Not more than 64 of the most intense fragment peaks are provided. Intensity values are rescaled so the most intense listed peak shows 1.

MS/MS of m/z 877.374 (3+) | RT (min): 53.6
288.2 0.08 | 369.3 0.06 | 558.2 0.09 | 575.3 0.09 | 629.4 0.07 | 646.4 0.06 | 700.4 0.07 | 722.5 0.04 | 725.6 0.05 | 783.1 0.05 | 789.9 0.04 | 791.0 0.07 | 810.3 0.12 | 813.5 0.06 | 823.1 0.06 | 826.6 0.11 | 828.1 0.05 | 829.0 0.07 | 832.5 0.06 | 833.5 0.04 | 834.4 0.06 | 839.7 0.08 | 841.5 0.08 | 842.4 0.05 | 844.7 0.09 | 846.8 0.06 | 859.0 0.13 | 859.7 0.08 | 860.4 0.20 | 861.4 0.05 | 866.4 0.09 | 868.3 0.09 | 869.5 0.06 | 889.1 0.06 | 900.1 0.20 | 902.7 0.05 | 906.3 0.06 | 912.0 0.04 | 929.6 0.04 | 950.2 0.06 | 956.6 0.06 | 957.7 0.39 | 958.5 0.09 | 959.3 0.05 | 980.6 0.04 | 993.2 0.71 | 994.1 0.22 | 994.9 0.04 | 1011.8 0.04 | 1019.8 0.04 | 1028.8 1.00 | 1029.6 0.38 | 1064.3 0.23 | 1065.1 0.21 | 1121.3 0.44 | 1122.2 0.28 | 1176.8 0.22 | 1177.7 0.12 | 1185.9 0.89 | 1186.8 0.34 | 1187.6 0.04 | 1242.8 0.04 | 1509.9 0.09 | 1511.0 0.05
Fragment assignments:
725.6,y12++
783.1,y13++ +D
993.2,y17++
1028.8,y18++ +A
1064.3,y19++ +A
1121.3,y20++ +N
1185.9,y21++ +E
575.3,b5+
646.4,b6+ +A
558.2,b5-NH3+
629.4,b6-NH3+
826.6,y14++ or b15-H2O++
900.1,y15++ or b16++
957.7,y16++ or b17++
1176.8,y21-H2O++ or y21-NH3++
Leading candidate: FLENAAADFSDEDEDEDIDGREK [0.99]
Formula: C109H160N28O48
Intensity explained: 51%
Backbone bonds with an ion: 7 of 22
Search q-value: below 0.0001
Measured neutral mass: 2629.100 Da
Stretches of unproven order: F1-L2, A7-S10, E12-K23

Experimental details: In terms of species, the sample is from Rattus norvegicus. Conditions of this sample: material: neonatal rat cardiomyocytes, membrane protein fraction. Enzyme used for proteolysis: trypsin. The measurements were made on Orbitrap Fusion Lumos. Expect fragment mass errors of up to 0.5 m/z.